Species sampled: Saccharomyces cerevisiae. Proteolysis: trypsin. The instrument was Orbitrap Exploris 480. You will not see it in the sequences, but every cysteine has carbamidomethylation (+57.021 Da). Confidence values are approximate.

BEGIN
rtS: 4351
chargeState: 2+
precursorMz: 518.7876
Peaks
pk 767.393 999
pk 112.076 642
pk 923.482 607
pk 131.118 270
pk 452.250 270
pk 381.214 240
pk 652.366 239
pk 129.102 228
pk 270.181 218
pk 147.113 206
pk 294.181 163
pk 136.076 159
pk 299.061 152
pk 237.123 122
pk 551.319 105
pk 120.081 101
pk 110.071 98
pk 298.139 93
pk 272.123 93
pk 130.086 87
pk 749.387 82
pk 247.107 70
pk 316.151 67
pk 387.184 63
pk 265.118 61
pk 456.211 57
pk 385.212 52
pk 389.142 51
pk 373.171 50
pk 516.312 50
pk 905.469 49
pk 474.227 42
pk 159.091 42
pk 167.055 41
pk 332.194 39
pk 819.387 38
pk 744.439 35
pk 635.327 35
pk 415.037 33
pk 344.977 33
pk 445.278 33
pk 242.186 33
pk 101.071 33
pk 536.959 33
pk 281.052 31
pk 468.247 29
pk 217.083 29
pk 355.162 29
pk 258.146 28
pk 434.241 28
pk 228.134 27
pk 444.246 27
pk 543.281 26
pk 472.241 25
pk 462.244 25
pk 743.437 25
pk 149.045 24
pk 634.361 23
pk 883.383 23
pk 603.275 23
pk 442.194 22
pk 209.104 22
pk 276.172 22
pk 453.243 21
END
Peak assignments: 147.113 = y1 +K, 294.181 = y2 +F, 381.214 = y3 +S, 452.250 = y4 +A, 551.319 = y5 +V, 652.366 = y6 +T, 767.393 = y7 +D, 923.482 = y8 +K[+27.9949], 462.244 = y8(2+), 270.181 = b2 +LK[+27.9949], 385.212 = b3 +D, 129.102 = y1-18, 130.086 = y1-17, 276.172 = y2-18, 434.241 = y4-18, 634.361 = y6-18, 749.387 = y7-18, 905.469 = y8-18, 453.243 = y8-18(2+), 468.247 = b4-18, 242.186 = a2, 217.083 = internal-DT, 258.146 = internal-VAS, 272.123 = internal-K[+27.9949]D, 298.139 = internal-DTV-18, 316.151 = internal-DTV, 355.162 = internal-K[+27.9949]DT-18, 373.171 = internal-K[+27.9949]DT, 387.184 = internal-DTVA, 472.241 = internal-K[+27.9949]DTV, 120.081 = imm F
Proposed peptide: LK[+27.9949]DTVASFK
Certainty: 0.90
Competing matches: none close
Modifications: formylation on K2 | Theoretical neutral mass: 1035.5601 Da | Precursor error: +0.6 ppm | Organism: Saccharomyces cerevisiae